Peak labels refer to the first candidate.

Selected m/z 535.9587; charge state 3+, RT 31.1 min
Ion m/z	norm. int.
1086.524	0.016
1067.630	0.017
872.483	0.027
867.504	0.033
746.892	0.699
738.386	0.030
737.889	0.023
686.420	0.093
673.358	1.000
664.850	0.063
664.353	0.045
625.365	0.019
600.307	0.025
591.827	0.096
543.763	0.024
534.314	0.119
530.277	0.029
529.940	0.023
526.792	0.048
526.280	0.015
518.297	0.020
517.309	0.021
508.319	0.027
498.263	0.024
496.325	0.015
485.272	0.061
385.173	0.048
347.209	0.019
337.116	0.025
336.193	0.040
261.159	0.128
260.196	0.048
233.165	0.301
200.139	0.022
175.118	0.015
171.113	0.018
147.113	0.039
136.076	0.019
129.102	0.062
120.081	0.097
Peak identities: {"120.08": "imm(F)", "129.10": "y1-H2O", "136.08": "imm(Y)", "147.11": "y1", "233.17": "a2", "260.20": "y2", "261.16": "b2", "485.27": "internal INKE", "496.33": "y4", "498.26": "y12³⁺", "534.31": "y9²⁺", "591.83": "y10²⁺", "625.37": "y5", "664.35": "y11-H2O²⁺", "664.85": "y11-NH3²⁺", "673.36": "y11²⁺", "737.89": "y12-H2O²⁺", "738.39": "y12-NH3²⁺", "746.89": "y12²⁺", "867.50": "y7"}
Top hit: IFYDSINKEHVLK
Match probability: 99%
Molecular formula: C75H116N18O21; Theoretical neutral mass: 1604.8562 Da; Precursor mass error: -1.2 ppm; Matched intensity: 84%; Backbone bonds with an ion: 9 of 12; Observed mass: 1604.854 Da

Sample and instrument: Experimental condition: run type: standard. For these spectra the fragmentation method was HCD. Material: synthetic peptides.